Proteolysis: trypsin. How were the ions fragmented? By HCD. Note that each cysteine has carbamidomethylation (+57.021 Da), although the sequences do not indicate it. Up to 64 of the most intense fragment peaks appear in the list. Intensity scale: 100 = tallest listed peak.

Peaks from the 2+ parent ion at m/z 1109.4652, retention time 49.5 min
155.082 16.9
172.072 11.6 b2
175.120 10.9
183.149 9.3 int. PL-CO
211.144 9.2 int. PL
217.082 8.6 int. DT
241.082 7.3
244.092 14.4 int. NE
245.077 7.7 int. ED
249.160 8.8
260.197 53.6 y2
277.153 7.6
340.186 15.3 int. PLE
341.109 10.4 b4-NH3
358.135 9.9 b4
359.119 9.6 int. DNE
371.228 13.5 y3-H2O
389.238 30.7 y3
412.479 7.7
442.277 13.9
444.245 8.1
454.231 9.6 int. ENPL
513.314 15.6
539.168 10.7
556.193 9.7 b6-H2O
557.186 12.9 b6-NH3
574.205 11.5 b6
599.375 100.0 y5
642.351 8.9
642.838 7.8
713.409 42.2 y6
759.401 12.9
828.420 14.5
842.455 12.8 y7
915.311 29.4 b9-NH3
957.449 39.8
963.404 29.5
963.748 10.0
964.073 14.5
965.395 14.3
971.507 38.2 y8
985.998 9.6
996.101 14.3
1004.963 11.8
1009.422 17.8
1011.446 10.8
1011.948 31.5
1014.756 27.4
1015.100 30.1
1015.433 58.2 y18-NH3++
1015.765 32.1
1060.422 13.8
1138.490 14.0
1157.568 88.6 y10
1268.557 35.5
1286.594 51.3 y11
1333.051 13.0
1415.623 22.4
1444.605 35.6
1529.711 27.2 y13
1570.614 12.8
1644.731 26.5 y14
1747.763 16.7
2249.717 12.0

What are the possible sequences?
NGGEDTDNEEGEEENPLEIK - 99%

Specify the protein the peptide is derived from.
Midasin (MDN1, Q9NU22), residues 4893 to 4912.

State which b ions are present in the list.
b2, b4 and b6.